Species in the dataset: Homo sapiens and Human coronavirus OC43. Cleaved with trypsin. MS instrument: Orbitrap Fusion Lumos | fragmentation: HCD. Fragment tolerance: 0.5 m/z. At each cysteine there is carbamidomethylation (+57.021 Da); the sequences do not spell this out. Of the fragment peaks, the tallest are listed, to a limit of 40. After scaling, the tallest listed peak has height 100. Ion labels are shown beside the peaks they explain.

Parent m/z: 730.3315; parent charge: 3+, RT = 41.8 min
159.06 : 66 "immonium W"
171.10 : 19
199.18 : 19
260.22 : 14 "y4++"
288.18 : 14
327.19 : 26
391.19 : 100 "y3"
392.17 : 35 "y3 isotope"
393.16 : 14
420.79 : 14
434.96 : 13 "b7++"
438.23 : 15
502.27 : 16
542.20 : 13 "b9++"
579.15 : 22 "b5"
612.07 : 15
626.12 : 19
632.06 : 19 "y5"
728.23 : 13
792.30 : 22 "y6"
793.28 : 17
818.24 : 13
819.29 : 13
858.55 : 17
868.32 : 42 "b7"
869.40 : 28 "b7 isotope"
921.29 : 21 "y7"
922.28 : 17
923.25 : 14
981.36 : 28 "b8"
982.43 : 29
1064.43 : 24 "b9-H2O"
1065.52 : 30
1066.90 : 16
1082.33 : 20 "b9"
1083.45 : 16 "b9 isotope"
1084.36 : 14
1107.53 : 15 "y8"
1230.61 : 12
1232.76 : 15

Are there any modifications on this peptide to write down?
Yes. What should be reported: oxidation on M16.

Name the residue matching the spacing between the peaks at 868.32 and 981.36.
The gap equals 113.04 and corresponds to leucine or isoleucine (L/I), which has a residue mass of 113.08.

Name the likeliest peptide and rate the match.
VNDHICEITWECLQPM[Oxidation]K
Conf.: secure, 99%

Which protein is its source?
Fibronectin type-III domain-containing protein 3A (FNDC3A, Q9Y2H6, Homo sapiens), residues 1058 to 1074.